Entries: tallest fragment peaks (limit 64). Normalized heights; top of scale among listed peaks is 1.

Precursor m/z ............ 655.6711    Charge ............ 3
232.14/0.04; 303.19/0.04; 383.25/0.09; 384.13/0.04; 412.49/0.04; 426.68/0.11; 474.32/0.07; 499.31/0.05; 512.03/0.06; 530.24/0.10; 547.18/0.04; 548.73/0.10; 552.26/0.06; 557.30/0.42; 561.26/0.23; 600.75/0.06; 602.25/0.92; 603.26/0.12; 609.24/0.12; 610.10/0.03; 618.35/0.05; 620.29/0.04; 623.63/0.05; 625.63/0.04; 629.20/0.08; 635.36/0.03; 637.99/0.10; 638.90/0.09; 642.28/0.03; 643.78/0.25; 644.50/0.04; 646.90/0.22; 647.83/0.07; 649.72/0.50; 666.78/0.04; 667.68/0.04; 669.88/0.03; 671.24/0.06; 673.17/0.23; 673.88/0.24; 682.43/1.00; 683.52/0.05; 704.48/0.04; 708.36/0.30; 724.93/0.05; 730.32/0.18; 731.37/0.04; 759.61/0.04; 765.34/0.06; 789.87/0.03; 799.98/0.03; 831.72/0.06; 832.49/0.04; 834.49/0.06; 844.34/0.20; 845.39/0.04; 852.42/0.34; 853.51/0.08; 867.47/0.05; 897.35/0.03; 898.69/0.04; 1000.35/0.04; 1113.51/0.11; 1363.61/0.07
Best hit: [TMT6plex]-GPPGAVGSP[Oxidation]GVNGAP[Oxidation]GEAGR (75%)
Marked peaks:
232.14 → y2+
303.19 → y3+
383.25 → b7++
426.68 → b8++
548.73 → y12-NH3++ or y12-H2O++
552.26 → b11-H2O++
557.30 → y12++
561.26 → b11++
600.75 → y13++
602.25 → y6+
603.26 → y6+ isotope
609.24 → b5+ or b12-H2O++
618.35 → b12++
620.29 → y14-H2O++
629.20 → y14++
637.99 → b13-H2O++
646.90 → b13++
649.72 → prec-H2O+++
669.88 → y15-H2O++
673.17 → y7+ or b14-H2O++
682.43 → b14++
708.36 → b6+
730.32 → y8+
731.37 → y8+ isotope
765.34 → b7+
834.49 → b8-H2O+
844.34 → y9+
845.39 → y9+ isotope
852.42 → b8+
853.51 → b8+ isotope
867.47 → b18++
1000.35 → y11+
1113.51 → y12+
1363.61 → b14+

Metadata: Sample species: Homo sapiens. enzyme=trypsin. Mass spectrometer: Orbitrap Fusion. Fragmentation method: CID. MS2 resolution: low (0.5 m/z tolerance).